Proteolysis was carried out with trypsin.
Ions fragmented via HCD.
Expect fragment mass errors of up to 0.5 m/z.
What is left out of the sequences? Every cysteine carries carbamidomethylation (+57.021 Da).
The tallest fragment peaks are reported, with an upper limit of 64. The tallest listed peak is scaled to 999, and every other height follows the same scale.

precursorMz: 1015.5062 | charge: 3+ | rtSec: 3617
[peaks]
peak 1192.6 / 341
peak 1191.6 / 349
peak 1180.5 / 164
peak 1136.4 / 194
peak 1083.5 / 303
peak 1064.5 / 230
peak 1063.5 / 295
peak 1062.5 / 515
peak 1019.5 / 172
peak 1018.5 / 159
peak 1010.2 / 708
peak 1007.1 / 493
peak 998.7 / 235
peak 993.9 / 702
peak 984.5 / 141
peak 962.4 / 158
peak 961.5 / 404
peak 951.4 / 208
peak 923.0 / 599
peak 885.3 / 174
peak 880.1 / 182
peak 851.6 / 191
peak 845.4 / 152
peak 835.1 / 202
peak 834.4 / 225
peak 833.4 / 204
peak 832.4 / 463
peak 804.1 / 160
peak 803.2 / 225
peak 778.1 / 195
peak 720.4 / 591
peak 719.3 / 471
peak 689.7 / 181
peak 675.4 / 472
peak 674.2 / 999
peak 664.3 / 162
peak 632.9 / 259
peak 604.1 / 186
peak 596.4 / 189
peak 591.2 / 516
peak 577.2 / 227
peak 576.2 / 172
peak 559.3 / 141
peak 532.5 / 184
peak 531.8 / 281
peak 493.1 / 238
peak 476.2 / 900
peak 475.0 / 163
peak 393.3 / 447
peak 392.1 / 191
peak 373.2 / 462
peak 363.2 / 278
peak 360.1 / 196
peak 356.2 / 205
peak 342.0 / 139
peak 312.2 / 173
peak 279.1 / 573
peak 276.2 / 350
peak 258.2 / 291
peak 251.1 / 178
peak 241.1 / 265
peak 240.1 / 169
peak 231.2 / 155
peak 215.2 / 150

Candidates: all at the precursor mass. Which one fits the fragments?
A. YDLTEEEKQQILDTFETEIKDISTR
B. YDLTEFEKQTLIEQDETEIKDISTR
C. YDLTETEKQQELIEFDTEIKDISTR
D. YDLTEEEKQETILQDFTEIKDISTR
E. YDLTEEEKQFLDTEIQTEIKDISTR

A; YDLTEEEKQQILDTFETEIKDISTR. Match counts for b and y ions: 25 for A, 16 for B, 13 for C, 18 for D and 17 for E.

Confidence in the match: near certain
Fragment ions: 276.2 is y2, 363.2 is y3, 476.2 is y4, 591.2 is y5, 719.3 is y6, 360.1 is y6(2+), 832.4 is y7, 961.5 is y8, 1062.5 is y9, 531.8 is y9(2+), 1191.6 is y10, 596.4 is y10(2+), 720.4 is y12(2+), 778.1 is y13(2+), 834.4 is y14(2+), 1019.5 is y17(2+), 1083.5 is y18(2+), 885.3 is y22(3+), 923.0 is y23(3+), 279.1 is b2, 392.1 is b3, 493.1 is b4, 1136.4 is b9, 632.9 is b10(2+), 604.1 is b5-H2O, 251.1 is a2, 833.4 is y7 M+1, 962.4 is y8 M+1, 1063.5 is y9 M+1